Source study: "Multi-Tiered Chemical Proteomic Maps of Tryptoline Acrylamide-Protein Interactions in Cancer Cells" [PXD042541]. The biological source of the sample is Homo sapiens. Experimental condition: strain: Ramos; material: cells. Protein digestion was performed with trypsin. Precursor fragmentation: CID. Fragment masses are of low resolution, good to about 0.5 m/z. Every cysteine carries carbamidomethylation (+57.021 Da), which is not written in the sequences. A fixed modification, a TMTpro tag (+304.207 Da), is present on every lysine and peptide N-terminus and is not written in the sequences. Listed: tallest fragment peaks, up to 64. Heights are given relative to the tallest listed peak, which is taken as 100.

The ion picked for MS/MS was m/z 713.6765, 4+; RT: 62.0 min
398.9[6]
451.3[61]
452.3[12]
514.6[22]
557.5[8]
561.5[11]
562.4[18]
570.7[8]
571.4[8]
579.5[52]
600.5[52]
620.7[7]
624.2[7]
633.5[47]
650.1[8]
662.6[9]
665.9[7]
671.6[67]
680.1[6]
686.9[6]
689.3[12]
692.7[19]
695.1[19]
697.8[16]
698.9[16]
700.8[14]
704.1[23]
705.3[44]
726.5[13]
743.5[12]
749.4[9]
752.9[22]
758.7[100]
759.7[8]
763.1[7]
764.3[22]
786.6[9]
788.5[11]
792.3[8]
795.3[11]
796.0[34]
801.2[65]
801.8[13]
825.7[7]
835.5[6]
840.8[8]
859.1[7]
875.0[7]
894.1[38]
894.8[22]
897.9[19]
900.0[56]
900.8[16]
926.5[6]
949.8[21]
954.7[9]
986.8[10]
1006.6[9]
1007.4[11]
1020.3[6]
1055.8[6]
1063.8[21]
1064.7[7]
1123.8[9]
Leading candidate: KKELEEEVNNFQK - 99%
PTMs: only the fixed ones; Molecular formula: C103[13C]28H215N23[15N]8O37; Precursor error: +6.0 ppm; Cleavages seen: 8 of 12; Neutral mass: 2850.677 Da
Fragment assignments: 451.3 y1, 452.3 y1 isotope, 561.5 y2-H2O, 562.4 y2-NH3, 579.5 y2, 600.5 b7^3, 633.5 b8^3, 650.1 b3^2, 671.6 b9^3, 726.5 y3, 758.7 b11^3, 801.2 b12^3, 835.5 b6^2, 900.0 b7^2, 949.8 b8^2, 954.7 y5, 1006.6 b9^2, 1063.8 b10^2